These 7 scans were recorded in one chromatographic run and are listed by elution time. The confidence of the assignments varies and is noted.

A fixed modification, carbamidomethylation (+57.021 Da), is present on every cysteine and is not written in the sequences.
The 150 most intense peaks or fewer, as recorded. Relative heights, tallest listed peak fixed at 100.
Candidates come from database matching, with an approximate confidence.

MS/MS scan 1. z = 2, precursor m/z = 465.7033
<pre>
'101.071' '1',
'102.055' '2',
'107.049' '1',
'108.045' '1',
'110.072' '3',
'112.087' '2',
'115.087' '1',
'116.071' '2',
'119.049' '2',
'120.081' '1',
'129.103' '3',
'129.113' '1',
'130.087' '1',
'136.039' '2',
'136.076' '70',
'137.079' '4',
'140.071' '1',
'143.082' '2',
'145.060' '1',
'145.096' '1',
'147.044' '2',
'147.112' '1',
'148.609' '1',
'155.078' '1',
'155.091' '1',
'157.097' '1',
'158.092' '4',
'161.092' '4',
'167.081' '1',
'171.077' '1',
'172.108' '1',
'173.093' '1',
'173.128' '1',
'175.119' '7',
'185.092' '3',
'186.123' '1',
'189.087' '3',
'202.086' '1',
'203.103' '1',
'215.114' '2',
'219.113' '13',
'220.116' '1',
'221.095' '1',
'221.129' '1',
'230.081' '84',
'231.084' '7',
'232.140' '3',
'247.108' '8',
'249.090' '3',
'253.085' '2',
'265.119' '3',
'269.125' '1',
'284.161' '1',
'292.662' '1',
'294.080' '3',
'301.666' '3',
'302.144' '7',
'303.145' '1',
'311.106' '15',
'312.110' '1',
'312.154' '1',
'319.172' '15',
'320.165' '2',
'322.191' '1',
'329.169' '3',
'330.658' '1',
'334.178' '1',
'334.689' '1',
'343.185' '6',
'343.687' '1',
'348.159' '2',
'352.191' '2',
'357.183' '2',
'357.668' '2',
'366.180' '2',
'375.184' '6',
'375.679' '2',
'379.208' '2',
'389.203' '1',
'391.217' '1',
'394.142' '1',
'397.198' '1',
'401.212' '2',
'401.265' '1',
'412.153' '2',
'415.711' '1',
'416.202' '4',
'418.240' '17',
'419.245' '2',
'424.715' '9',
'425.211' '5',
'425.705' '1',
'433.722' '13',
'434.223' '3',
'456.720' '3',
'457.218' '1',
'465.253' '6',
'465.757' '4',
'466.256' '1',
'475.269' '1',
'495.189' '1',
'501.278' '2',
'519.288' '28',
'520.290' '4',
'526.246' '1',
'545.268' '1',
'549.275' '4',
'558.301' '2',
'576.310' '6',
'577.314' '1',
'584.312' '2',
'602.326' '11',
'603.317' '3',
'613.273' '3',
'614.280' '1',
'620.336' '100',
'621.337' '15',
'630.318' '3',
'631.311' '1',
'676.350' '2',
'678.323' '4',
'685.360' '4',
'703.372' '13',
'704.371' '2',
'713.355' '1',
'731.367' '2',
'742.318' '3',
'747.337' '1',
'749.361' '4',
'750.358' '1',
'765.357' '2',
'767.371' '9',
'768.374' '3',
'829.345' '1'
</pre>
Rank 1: TSESM(ox)GFR
Reliability: 90%
Modified residues: oxidation on M5 | Molecular formula: C37H59N11O15S | Mass error: +0.8 ppm | Intensity explained: 7% | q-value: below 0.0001
Fragment ions: 175.12: y(1)+ | 678.32: y(6)-CH4SO+ | 161.09: a(2)+ | 549.28: y(5)-CH4SO+ | 158.09: y(1)-NH3+ | 613.27: y(5)+ | 742.32: y(6)+ | 189.09: b(2)+ | 765.36: y(7)-CH4SO+ | 379.21: y(3)+ | 102.06: immonium E | 112.09: immonium R-NH3 | 614.28: y(5)+ isotope | 171.08: b(2)-H2O+ | 526.25: y(4)+ | 829.35: y(7)+ | 120.08: immonium F | 322.19: y(2)+ | 129.11: immonium R

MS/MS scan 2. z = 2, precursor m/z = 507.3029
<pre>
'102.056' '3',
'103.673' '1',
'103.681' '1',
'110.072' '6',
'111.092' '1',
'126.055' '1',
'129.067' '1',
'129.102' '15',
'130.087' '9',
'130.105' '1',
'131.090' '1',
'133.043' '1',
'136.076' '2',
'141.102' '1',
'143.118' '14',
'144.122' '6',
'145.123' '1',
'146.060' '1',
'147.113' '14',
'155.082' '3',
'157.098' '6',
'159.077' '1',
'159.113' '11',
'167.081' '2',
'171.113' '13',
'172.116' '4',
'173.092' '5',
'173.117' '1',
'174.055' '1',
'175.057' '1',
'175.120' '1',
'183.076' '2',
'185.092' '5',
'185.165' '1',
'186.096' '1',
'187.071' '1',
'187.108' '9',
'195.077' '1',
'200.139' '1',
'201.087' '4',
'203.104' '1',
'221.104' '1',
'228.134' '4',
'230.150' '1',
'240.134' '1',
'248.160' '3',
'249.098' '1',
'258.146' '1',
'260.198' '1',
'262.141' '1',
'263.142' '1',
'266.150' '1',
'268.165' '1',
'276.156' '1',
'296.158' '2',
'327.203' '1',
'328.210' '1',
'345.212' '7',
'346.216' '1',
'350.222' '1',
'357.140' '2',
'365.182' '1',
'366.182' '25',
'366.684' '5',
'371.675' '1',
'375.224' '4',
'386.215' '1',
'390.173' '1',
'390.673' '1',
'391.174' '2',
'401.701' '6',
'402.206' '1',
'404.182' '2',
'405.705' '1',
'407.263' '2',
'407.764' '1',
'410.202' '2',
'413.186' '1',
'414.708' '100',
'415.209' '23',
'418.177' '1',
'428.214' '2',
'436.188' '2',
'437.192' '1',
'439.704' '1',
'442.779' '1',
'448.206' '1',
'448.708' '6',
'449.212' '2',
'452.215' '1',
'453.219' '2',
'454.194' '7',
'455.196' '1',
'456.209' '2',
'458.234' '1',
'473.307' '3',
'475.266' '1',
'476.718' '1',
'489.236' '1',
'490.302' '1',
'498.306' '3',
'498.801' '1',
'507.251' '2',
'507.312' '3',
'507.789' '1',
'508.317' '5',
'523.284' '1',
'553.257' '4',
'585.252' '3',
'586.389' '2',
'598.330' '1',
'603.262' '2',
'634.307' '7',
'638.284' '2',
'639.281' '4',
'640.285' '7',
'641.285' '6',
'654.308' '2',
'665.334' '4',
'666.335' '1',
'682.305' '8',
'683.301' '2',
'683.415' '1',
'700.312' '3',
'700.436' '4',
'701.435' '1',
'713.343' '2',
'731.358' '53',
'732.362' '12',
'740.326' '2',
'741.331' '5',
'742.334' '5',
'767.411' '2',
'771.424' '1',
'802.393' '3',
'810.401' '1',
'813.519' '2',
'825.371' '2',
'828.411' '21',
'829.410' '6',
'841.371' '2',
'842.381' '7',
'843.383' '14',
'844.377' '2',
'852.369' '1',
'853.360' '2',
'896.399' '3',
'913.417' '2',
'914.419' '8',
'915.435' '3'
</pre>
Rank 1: EALNIKPTK
Reliability: 90%
Modified residues: none | Molecular formula: C45H80N12O14 | Mass error: -0.4 ppm | Intensity explained: 14% | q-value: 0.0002
Fragment ions: 129.10: y(1)-H2O+ | 147.11: y(1)+ | 130.09: y(1)-NH3+ | 345.21: y(3)+ | 173.09: a(2)+ | 700.44: y(6)+ | 201.09: b(2)+ | 102.06: a(1)+ | 473.31: y(4)+ | 248.16: y(2)+ | 410.20: b(4)-H2O+ | 183.08: b(2)-H2O+ | 813.52: y(7)+ | 428.21: b(4)+ | 407.26: y(7)++ | 296.16: b(3)-H2O+ | 586.39: y(5)+ | 701.44: y(6)+ isotope | 230.15: y(2)-H2O+ | 327.20: y(3)-H2O+ | 130.11: y(1)-H2O+ isotope | 442.78: y(8)++ | 131.09: y(1)-NH3+ isotope | 407.76: y(7)++ isotope | 523.28: b(5)-H2O+ | 346.22: y(3)+ isotope
Probable co-eluting peptide: VSPPGSDVEK, 2+, precursor 507.76. Ions: 187.11: b(2)+ | 276.16: y(2)+ | 375.22: y(3)+ | 634.31: y(6)+ | 731.36: y(7)+ | 828.41: y(8)+ | 915.44: y(9)+

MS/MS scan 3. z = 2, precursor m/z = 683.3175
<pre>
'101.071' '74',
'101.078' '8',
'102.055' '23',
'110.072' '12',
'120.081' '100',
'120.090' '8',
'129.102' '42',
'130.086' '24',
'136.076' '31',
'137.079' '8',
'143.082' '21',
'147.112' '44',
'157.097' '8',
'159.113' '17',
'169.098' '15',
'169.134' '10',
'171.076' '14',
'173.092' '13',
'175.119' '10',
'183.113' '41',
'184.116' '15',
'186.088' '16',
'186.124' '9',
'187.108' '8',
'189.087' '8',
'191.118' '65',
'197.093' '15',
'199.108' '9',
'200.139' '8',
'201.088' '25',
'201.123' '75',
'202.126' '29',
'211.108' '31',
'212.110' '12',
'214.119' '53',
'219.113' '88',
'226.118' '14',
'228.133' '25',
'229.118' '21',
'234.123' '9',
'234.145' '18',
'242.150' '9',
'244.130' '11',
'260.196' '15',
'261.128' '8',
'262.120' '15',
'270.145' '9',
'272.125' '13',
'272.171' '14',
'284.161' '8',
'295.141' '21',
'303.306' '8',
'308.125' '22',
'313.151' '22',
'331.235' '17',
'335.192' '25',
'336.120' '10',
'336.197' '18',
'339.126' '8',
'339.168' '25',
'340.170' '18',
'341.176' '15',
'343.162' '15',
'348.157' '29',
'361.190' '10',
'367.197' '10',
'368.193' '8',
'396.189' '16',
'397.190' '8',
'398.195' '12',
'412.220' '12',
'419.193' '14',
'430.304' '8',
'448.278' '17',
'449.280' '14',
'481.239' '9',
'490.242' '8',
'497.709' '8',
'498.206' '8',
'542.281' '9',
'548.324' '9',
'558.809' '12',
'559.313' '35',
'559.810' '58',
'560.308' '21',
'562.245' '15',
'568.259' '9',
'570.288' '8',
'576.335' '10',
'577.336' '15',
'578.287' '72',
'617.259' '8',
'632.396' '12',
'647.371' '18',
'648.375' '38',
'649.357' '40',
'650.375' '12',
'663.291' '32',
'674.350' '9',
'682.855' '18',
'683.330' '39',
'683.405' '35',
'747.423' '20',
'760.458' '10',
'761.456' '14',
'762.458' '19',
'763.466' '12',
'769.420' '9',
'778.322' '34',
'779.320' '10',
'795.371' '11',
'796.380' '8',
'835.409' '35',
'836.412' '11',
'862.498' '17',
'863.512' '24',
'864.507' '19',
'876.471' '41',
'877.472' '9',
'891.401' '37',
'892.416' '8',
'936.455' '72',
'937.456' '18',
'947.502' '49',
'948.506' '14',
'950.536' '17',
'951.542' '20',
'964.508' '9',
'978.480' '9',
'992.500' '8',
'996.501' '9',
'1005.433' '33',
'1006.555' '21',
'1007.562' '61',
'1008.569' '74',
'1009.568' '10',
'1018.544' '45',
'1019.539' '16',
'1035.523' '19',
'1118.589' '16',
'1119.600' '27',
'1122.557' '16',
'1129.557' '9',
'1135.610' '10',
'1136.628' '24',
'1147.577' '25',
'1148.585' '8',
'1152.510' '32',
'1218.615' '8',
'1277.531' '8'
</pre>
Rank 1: VNFNLDTGNEDK
Reliability: 99%
Modified residues: none | Molecular formula: C57H88N16O23 | Mass error: -0.3 ppm | Intensity explained: 17% | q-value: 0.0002
Fragment ions: 120.08: immonium F | 214.12: b(2)+ | 147.11: y(1)+ | 129.10: y(1)-H2O+ | 891.40: y(8)+ | 778.32: y(7)+ | 1005.43: y(9)+ | 1152.51: y(10)+ | 663.29: y(6)+ | 130.09: y(1)-NH3+ | 102.06: immonium E | 197.09: b(2)-NH3+ | 562.25: y(5)+ | 244.13: y(2)-H2O+ | 361.19: b(3)+ | 779.32: y(7)+ isotope | 186.12: a(2)+

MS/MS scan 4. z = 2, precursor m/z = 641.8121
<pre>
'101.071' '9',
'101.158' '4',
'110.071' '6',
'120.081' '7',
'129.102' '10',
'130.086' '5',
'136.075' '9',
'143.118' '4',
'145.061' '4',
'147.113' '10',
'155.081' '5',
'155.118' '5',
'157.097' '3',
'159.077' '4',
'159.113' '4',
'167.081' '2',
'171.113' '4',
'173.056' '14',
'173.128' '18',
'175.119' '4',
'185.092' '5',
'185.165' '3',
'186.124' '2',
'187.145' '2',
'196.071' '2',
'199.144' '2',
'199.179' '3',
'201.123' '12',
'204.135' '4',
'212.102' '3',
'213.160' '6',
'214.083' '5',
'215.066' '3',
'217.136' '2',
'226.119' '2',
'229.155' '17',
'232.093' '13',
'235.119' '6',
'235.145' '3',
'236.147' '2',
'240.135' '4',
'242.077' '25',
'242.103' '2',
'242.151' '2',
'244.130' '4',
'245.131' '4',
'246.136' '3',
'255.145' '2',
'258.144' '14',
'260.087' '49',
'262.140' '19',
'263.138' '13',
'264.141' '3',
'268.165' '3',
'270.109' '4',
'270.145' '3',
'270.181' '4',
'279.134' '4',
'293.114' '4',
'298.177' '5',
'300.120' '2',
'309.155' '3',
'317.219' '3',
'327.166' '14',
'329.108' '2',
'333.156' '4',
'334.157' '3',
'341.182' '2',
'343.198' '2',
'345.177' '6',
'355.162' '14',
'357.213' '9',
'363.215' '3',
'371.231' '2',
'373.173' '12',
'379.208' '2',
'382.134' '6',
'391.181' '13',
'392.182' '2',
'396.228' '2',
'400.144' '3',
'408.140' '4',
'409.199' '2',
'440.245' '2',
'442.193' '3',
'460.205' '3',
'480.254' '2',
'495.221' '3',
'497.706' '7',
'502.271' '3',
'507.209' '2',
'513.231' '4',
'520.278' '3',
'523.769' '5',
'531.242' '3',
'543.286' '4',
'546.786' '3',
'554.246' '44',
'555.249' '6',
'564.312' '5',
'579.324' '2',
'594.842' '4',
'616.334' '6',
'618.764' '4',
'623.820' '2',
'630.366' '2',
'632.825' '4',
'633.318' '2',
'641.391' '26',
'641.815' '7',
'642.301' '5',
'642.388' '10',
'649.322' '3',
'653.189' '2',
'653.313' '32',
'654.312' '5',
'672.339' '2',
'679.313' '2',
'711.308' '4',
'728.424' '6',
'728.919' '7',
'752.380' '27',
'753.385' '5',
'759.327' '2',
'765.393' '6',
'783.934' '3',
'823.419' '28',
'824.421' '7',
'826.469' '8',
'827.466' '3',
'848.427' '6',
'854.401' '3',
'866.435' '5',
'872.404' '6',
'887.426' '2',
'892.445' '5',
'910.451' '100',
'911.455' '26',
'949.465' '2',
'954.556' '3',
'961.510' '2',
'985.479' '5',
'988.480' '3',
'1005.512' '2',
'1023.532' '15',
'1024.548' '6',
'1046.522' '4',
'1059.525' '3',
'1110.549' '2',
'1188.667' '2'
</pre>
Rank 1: DGSISAVVYEDK
Reliability: 99%
Modified residues: none | Molecular formula: C55H87N13O22 | Mass error: +0.6 ppm | Intensity explained: 60% | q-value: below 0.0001
Fragment ions: 910.45: y(8)+ | 260.09: b(3)+ | 554.25: y(4)+ | 653.31: y(5)+ | 823.42: y(7)+ | 752.38: y(6)+ | 911.46: y(8)+ isotope | 242.08: b(3)-H2O+ | 262.14: y(2)+ | 173.13: internal SI-CO | 1023.53: y(9)+ | 173.06: b(2)+ | 355.16: b(4)-H2O+ | 258.14: internal GSI | 232.09: a(3)+ | 263.14: internal VY | 391.18: y(3)+ | 201.12: internal SI | 373.17: b(4)+ | 129.10: y(1)-H2O+ | 147.11: y(1)+ | 136.08: immonium Y | 357.21: internal SAVV | 641.82: prec++ | 824.42: y(7)+ isotope | 345.18: a(4)+ | 555.25: y(4)+ isotope | 892.45: b(9)+ | 130.09: y(1)-NH3+ | 753.39: y(6)+ isotope | 654.31: y(5)+ isotope | 270.18: internal AVV | 293.11: internal YE | 159.08: internal SA | 240.14: internal GSI-H2O | 244.13: y(2)-H2O+ | 513.23: b(6)-H2O+ | 145.06: a(2)+ | 408.14: internal YED | 442.19: b(5)-H2O+ | 531.24: b(6)+ | 235.15: internal VY-CO | 460.21: b(5)+ | 546.79: y(10)-H2O++ | 264.14: internal VY isotope | 507.21: internal VYED | 371.23: internal ISAV | 199.14: internal VV | 392.18: internal VYE
Probable co-eluting peptide: AVAHTVADTLQPGLPHKPLPSDLGK, 4+, precursor 641.36. Ions: 171.11: b(2)+ | 204.14: y(2)+ | 242.15: b(3)+ | 317.22: y(3)+ | 379.21: b(4)+ | 480.25: b(5)+ | 579.32: b(6)+ | 616.33: y(6)+ | 765.39: b(8)+ | 826.47: y(8)+ | 866.44: b(9)+ | 954.56: y(9)+ | 1188.67: y(11)+

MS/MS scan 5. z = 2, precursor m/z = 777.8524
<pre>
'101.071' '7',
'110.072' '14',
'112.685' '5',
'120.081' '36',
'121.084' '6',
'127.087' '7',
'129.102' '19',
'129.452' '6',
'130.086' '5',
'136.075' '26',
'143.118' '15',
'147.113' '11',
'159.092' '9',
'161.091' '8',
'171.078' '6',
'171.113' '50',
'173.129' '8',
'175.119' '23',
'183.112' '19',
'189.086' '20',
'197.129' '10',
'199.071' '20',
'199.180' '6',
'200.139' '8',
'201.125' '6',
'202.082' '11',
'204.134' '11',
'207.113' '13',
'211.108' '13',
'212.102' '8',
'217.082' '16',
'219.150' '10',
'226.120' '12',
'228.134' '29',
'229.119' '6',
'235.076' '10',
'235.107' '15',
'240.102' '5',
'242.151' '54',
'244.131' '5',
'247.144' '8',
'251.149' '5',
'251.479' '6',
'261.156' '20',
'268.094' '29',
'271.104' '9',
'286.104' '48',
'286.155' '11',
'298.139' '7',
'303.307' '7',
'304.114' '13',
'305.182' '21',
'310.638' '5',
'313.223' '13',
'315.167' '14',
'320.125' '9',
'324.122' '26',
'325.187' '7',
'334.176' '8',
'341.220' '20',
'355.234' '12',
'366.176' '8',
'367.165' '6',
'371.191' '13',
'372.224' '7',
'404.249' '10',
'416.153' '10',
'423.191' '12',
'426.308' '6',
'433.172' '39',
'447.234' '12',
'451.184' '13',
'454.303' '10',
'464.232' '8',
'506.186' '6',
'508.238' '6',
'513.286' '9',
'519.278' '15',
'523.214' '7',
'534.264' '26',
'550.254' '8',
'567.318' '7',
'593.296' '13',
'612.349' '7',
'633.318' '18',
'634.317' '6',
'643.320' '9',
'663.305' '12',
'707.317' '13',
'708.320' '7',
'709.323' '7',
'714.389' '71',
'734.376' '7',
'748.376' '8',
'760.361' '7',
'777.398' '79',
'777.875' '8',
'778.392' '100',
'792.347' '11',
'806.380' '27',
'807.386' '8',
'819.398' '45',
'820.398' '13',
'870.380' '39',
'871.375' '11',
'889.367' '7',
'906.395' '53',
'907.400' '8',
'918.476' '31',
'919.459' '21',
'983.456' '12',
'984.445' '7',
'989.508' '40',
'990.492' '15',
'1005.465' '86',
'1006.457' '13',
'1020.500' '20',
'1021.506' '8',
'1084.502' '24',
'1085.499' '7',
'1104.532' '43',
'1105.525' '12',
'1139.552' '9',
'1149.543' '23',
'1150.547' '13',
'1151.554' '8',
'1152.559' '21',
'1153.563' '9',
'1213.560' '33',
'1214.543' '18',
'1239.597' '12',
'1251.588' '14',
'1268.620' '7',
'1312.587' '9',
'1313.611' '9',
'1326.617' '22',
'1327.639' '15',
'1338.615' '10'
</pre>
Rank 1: DTSFVVNEESWNK
Reliability: 90%
Modified residues: none | Molecular formula: C68H99N17O25 | Mass error: -6.1 ppm | Intensity explained: 26% | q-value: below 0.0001
Fragment ions: 1005.47: y(8)+ | 906.40: y(7)+ | 286.10: b(3)-H2O+ | 1104.53: y(9)+ | 433.17: b(4)-H2O+ | 120.08: immonium F | 534.26: y(4)+ | 261.16: y(2)+ | 199.07: b(2)-H2O+ | 189.09: a(2)+ | 129.10: y(1)-H2O+ | 217.08: b(2)+ | 1251.59: y(10)+ | 451.18: b(4)+ | 304.11: b(3)+ | 663.31: y(5)+ | 447.23: y(3)+ | 792.35: y(6)+ | 147.11: y(1)+ | 1338.62: y(11)+ | 159.09: immonium W | 550.25: b(5)+ | 907.40: y(7)+ isotope | 334.18: internal SFV | 889.37: y(7)-NH3+ | 121.08: immonium F isotope | 244.13: y(2)-NH3+ | 130.09: y(1)-NH3+

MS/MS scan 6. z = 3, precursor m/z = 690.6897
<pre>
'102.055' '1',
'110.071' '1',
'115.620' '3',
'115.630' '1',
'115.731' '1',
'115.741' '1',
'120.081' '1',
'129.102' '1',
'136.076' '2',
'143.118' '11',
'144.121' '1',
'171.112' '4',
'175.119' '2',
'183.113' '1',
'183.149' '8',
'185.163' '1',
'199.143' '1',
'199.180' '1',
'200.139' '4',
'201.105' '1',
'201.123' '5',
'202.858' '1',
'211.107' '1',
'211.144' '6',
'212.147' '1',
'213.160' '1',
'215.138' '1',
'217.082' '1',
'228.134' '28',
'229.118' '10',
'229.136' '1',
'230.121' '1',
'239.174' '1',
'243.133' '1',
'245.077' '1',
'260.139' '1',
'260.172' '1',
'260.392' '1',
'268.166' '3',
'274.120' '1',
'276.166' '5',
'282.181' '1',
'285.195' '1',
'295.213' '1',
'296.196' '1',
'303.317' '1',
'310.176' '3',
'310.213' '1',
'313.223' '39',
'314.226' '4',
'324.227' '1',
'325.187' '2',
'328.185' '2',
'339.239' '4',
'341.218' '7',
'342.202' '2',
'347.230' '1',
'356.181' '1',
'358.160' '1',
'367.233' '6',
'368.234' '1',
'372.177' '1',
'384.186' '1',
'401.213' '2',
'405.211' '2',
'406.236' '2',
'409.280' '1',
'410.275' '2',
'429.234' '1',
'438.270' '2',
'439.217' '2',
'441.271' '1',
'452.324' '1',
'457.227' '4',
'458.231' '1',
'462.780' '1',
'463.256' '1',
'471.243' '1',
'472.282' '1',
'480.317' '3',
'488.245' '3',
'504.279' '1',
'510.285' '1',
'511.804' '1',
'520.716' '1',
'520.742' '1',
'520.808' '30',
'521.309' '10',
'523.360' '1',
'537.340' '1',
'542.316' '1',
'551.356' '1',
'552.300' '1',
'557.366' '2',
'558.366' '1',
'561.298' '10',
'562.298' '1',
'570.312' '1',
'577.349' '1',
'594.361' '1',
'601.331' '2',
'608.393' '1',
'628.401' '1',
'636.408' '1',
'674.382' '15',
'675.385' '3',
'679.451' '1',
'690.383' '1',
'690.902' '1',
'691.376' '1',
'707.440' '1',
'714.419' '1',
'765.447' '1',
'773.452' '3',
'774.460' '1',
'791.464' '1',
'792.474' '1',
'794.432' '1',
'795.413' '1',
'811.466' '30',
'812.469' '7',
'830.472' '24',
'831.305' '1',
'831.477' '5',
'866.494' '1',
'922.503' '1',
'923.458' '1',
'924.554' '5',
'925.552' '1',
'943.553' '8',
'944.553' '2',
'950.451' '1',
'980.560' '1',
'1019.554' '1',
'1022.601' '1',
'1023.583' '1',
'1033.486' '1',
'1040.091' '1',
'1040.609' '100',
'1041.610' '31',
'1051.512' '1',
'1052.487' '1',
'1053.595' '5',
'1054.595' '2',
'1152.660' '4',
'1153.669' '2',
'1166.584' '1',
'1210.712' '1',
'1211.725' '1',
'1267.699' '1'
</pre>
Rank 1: DELLHVQDTPMYAPISLK
Reliability: 60%
Fragment ions: 773.45: y(7)-H2O+ | 557.37: y(5)+ | 136.08: immonium Y | 471.24: b(4)+ | 102.06: immonium E | 791.46: y(7)+ | 1019.55: y(9)+ | 628.40: y(6)+ | 245.08: b(2)+ | 217.08: a(2)+ | 110.07: immonium H | 792.47: y(7)+ isotope | 358.16: b(3)+ | 347.23: y(3)+ | 552.30: y(10)-NH3++ | 1051.51: b(9)+ | 774.46: y(7)-H2O+ isotope | 558.37: y(5)+ isotope | 1033.49: b(9)-H2O+ | 922.50: y(8)+ | 129.10: y(1)-H2O+ | 950.45: b(8)+ | 510.29: y(9)++

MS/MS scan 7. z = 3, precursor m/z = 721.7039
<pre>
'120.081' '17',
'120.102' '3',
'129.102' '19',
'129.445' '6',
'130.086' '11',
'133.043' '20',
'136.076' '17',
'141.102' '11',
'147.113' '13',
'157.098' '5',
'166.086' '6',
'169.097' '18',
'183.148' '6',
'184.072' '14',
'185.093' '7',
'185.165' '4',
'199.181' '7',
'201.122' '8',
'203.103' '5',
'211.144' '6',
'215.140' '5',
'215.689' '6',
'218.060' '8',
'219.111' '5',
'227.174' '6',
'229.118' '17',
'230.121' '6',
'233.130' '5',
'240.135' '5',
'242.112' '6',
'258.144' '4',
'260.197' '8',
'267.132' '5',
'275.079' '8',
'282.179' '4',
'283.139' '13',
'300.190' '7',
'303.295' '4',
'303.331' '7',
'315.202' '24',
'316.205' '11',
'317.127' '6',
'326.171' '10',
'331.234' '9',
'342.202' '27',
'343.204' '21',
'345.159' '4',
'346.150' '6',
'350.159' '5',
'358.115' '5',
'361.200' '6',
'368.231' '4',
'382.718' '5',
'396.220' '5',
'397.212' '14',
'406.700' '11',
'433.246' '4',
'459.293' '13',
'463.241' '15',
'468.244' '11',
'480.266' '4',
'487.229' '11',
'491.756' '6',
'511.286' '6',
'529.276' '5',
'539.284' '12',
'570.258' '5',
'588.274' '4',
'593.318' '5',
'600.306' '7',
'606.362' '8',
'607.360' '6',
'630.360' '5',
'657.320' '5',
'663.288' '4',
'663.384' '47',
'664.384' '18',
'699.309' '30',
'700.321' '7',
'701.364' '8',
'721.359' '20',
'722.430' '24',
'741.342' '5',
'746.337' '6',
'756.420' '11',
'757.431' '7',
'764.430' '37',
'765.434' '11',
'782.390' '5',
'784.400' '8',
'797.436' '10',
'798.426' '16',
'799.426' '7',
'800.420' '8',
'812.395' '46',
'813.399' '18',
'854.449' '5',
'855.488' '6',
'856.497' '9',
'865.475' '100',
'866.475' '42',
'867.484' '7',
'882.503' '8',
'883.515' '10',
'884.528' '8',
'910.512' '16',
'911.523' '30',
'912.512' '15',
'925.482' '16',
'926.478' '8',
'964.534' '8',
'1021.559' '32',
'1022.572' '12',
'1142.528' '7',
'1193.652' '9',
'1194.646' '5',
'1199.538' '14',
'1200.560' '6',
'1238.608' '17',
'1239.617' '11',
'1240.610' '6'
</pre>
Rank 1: APLDAACLLGCGVTTGFGAALK
Reliability: 98%
Modified residues: only the fixed ones | Molecular formula: C94H155N25O29S2 | Mass error: +1.6 ppm | Intensity explained: 59% | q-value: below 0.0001
Fragment ions: 865.48: y(9)+ | 663.38: y(7)+ | 812.40: b(8)+ | 866.48: y(9)+ isotope | 764.43: y(8)+ | 1021.56: y(11)+ | 699.31: b(7)+ | 133.04: immonium C(cam) | 129.10: y(1)-H2O+ | 169.10: b(2)+ | 813.40: b(8)+ isotope | 664.38: y(7)+ isotope | 229.12: internal LD | 1238.61: y(13)+ | 120.08: immonium F | 925.48: b(9)+ | 397.21: b(4)+ | 1199.54: b(12)+ | 459.29: y(5)+ | 147.11: y(1)+ | 539.28: b(6)+ | 1022.57: y(11)+ isotope | 468.24: b(5)+ | 130.09: y(1)-NH3+ | 1239.62: y(13)+ isotope | 141.10: a(2)+ | 765.43: y(8)+ isotope | 326.17: internal PLD | 331.23: y(3)+ | 201.12: internal VT | 218.06: internal GC | 964.53: y(10)+ | 260.20: y(2)+ | 275.08: internal GCG | 606.36: y(6)+ | 784.40: a(8)+ | 926.48: b(9)+ isotope | 185.09: internal TT-H2O | 1142.53: b(11)+ | 867.48: y(9)+ 2nd isotope | 199.18: internal LL-CO | 230.12: internal LD isotope | 183.15: internal PL-CO | 317.13: internal CGV | 211.14: internal PL | 607.36: y(6)+ isotope | 511.29: y(11)++ | 1240.61: y(13)+ 2nd isotope | 227.17: internal LL | 203.10: internal TT | 240.14: internal GVT-H2O | 157.10: internal GV | 382.72: y(8)++ | 258.14: internal GVT | 282.18: b(3)+ | 433.25: y(9)++ | 345.16: internal ACL

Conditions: Enzyme used for proteolysis: trypsin. Fragmentation was done with HCD.